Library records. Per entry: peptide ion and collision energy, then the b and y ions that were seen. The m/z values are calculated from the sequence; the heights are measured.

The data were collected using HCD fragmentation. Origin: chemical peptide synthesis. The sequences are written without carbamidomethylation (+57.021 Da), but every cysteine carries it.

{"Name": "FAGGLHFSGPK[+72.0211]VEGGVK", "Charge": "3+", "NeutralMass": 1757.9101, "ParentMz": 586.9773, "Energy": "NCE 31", "moz": [147.113,219.113,246.181,276.134,360.224,443.256,471.766,486.240,489.267,515.282,583.299,588.335,588.817,657.346,730.367,770.910,788.451,806.428,817.399,874.421,885.504,942.525,1029.557,1176.626], "I": [0.171,0.213,0.018,0.036,0.054,0.152,0.004,0.003,0.094,0.010,0.089,1.000,0.008,0.073,0.016,0.228,0.046,0.277,0.031,0.035,0.059,0.086,0.151,0.123], "label": ["y1","b2","y2","b3","y4","y8++","y9++","b10++","y5","y10++","b6","y6","y11++","y12++","b7","y15++","y7","y16++","b8","b9","y8","y9","y10","y11"]}

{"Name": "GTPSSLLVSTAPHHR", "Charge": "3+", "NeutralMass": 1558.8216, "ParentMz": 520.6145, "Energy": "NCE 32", "moz": [159.076,175.119,225.122,256.129,273.648,309.167,312.178,359.691,403.207,430.193,449.237,452.741,509.283,546.290,565.825,609.341,617.327,652.857,701.383,718.374,755.430,805.406,904.475,1017.559,1130.643,1217.675,1304.707], "I": [0.630,0.609,0.074,0.035,0.267,0.065,0.224,0.171,0.211,0.014,0.152,0.283,0.266,1.000,0.088,0.284,0.279,0.265,0.424,0.208,0.055,0.816,0.416,0.259,0.005,0.016,0.028], "label": ["b2","y1","y3++","b3","y4++","y5++","y2","y6++","y7++","b5","y3","y8++","y9++","y4","y10++","y11++","y5","y12++","y13++","y6","b8","y7","y8","y9","y10","y11","y12"]}

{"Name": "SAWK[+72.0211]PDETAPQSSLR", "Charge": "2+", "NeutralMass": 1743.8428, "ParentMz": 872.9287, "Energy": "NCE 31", "moz": [175.119,288.203,345.156,375.235,462.267,545.272,590.326,600.796,685.815,687.378,700.854,757.352,758.416,829.413,859.463,988.506,1103.533,1155.532,1200.585,1400.702], "I": [0.157,0.031,0.193,0.022,0.009,0.145,0.012,0.025,0.026,0.151,0.177,0.010,0.167,0.037,0.061,0.084,0.056,0.015,1.000,0.054], "label": ["y1","y2","b3","y3","y4","b4","y5","y11++","b12++","y6","y12++","b6","y7","y14++","y8","y9","y10","b10","y11","y12"]}

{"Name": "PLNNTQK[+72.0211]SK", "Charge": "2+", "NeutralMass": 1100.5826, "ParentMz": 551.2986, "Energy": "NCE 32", "moz": [147.113,211.144,234.145,325.187,434.261,439.230,502.772,540.278,562.320,663.367,668.336,777.410,868.452,891.453,955.484,1004.537], "I": [0.102,0.565,0.165,0.175,0.168,0.081,0.033,0.011,0.134,0.216,0.051,0.215,0.006,1.000,0.008,0.393], "label": ["y1","b2","y2","b3","y3","b4","y8++","b5","y4","y5","b6","y6","b7","y7","b8","y8"]}

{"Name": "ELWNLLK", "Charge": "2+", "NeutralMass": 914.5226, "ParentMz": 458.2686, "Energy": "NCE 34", "moz": [147.113,243.134,244.166,260.197,373.281,487.324,673.403,769.424], "I": [1.000,0.271,0.108,0.396,0.196,0.623,0.479,0.533], "label": ["y1","b2","y4++","y2","y3","y4","y5","b6"]}

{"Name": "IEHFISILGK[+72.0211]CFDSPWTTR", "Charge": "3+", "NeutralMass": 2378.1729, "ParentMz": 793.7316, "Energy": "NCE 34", "moz": [175.119,243.134,330.677,377.214,640.345,660.346,747.378,862.405,953.545,1009.474,1010.567], "I": [1.000,0.218,0.116,0.145,0.176,0.231,0.396,0.270,0.166,0.260,0.146], "label": ["y1","b2","y5++","y3","b5","y5","y6","y7","b8","y8","b9"]}

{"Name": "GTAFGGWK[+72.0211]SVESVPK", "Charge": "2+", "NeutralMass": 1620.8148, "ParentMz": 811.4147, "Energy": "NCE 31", "moz": [147.113,159.076,230.114,244.166,343.234,373.208,430.266,559.309,640.301,658.377,696.862,738.362,745.409,945.525,964.452,1063.521,1131.604,1188.626,1245.647], "I": [0.278,0.117,0.224,1.000,0.111,0.120,0.093,0.278,0.222,0.114,0.036,0.036,0.305,0.255,0.025,0.046,0.018,0.274,0.322], "label": ["y1","b2","b3","y2","y3","y7++","y4","y5","b12++","y6","y12++","b14++","y7","y8","b9","b10","y9","y10","y11"]}